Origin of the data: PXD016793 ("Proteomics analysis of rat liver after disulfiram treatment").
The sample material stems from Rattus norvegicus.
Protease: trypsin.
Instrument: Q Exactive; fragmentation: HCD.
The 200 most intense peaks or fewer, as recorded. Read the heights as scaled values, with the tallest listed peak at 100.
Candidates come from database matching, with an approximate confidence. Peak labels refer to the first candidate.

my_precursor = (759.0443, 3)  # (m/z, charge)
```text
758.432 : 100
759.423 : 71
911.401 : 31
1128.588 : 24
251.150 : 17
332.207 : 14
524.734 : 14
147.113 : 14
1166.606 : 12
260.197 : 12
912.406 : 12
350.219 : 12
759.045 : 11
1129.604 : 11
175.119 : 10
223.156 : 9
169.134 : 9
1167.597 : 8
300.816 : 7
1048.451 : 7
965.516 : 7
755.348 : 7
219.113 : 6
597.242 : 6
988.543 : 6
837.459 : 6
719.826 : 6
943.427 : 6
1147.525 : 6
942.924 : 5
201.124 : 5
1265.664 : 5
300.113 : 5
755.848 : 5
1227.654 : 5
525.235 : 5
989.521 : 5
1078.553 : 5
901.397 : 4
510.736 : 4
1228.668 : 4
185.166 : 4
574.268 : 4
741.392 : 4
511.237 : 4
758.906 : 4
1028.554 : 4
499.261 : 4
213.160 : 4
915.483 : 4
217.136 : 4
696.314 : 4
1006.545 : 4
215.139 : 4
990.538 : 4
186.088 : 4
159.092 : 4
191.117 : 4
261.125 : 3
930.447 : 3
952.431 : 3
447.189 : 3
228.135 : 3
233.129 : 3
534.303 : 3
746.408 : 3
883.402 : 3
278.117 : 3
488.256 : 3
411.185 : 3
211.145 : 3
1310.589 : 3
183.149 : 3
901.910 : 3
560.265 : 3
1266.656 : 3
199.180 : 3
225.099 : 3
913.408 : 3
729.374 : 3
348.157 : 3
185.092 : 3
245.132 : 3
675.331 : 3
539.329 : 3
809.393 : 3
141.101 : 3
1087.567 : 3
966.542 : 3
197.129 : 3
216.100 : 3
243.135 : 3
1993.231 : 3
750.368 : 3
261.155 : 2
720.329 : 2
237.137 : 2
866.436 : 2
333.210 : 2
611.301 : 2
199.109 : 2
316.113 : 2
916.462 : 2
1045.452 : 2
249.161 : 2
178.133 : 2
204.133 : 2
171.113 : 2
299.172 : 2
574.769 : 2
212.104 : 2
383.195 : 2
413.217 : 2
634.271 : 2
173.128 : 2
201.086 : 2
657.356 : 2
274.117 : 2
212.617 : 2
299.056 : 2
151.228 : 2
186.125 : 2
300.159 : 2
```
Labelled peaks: y1 +K = 147.113, y2 +L = 260.197, y7 = 837.459, y8 +Q = 965.516, y9 +Y = 1128.588, y10 +V = 1227.654, b2 +C[+39.9949]R = 300.113, b5 +APE = 597.242, b6 +V = 696.314, b8 +SQ = 911.401, b9 +H = 1048.451, b9²⁺ = 524.734, b10 +V = 1147.525, b10²⁺ = 574.268, b11 +Y = 1310.589, b12²⁺ +Q = 719.826, b13²⁺ +A = 755.348, b15²⁺ +YE = 901.397, b16-H2O²⁺ = 942.924, a8 = 883.402, parent³⁺ = 759.045, b9²⁺ isotope = 525.235, b10²⁺ isotope = 574.769, b12²⁺ isotope = 720.329, b13²⁺ isotope = 755.848, b8 isotope = 912.406, b8 2nd isotope = 913.408, b16-H2O²⁺ isotope = 943.427, y10 isotope = 1228.668
Peptide call: C[+39.9949]RAPEVSQHVYQAYETILK
Confidence: 75%
Close rivals: none in contention
Precursor neutral mass: 2274.111 Da